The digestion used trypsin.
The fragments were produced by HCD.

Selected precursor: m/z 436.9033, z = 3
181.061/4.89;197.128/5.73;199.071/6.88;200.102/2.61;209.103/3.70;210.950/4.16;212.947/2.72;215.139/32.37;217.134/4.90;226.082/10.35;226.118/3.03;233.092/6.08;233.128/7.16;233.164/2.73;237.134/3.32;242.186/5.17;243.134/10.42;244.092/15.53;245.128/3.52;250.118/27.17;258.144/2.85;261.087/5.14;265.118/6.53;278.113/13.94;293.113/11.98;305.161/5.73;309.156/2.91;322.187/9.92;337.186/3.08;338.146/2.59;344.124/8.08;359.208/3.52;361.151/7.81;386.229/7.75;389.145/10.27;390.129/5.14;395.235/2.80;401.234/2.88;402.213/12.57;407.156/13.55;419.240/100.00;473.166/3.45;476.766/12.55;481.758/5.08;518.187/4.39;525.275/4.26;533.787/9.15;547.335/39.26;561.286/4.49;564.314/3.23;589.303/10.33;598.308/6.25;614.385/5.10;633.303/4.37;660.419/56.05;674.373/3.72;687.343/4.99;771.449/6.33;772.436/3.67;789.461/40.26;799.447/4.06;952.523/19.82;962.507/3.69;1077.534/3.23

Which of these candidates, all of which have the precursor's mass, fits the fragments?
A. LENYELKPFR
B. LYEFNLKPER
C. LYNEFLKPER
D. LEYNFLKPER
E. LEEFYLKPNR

A
In terms of matched b and y ions, the counts are 11 for A, 1 for B, 3 for C, 5 for D and 3 for E.

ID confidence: 99%
Labelled peaks: 215.139 a(2), 217.134 int PF-28, 226.082 int EN-18, 242.186 int LK, 243.134 b(2), 244.092 int EN, 245.128 int PF, 250.118 int NY-28, 265.118 int YE-28, 278.113 int NY, 293.113 int YE, 305.161 y(2)-17, 322.187 y(2), 386.229 y(6)-18^2, 389.145 int ENY-18, 395.235 y(6)^2, 402.213 y(3)-17, 407.156 int ENY, 419.240 y(3), 476.766 y(7)^2, 525.275 y(8)-17^2, 533.787 y(8)^2, 547.335 y(4), 589.303 y(9)-18^2, 598.308 y(9)^2, 660.419 y(5), 771.449 y(6)-18, 772.436 y(6)-17, 789.461 y(6), 952.523 y(7)